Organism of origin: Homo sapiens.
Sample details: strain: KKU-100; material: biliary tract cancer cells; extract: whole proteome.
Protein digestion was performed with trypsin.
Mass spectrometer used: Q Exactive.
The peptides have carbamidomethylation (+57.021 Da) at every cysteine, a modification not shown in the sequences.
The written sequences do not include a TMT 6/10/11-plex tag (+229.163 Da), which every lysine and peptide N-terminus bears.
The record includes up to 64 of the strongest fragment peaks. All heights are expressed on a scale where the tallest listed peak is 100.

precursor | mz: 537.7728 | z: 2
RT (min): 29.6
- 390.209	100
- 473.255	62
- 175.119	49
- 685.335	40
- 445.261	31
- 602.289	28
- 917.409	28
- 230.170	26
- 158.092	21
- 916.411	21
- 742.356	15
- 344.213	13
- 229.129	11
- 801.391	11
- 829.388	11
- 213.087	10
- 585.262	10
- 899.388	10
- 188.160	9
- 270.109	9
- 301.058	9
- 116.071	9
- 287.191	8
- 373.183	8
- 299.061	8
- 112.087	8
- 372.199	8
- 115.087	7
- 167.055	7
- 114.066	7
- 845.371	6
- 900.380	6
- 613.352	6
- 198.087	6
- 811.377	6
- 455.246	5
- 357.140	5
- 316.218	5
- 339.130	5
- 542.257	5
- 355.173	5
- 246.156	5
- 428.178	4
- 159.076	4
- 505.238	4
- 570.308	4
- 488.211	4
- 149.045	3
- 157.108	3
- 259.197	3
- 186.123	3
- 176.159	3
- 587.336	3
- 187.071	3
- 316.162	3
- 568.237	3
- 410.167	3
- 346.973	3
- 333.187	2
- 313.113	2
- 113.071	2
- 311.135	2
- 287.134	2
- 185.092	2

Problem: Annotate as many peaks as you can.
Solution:
- 175.12: y1
- 246.16: y2
- 333.19: y3
- 390.21: y4
- 505.24: y5
- 602.29: y6
- 287.19: b1
- 344.21: b2
- 473.26: b3
- 570.31: b4
- 685.34: b5
- 742.36: b6
- 829.39: b7
- 157.11: y1-18
- 158.09: y1-17
- 229.13: y2-17
- 316.16: y3-17
- 372.20: y4-18
- 373.18: y4-17
- 488.21: y5-17
- 585.26: y6-17
- 455.25: b3-18
- 811.38: b7-18
- 259.20: a1
- 316.22: a2
- 445.26: a3
- 801.39: a7
- 159.08: int(SA)
- 185.09: int(PD-28)
- 187.07: int(GE)
- 213.09: int(PD)
- 270.11: int(PDG)
- 357.14: int(PDGS)
- 428.18: int(PDGSA)
- 112.09: imm. R-17
- 230.17: intact tag

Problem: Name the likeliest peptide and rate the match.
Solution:
1. GGEPDGSAR: almost certain, 99%

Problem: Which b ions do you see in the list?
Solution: b1, b2, b3, b4, b5, b6 and b7.

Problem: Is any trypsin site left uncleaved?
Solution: There are none.

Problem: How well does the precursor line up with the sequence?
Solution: From the calculated m/z, 537.7725, an error of +0.6 ppm follows.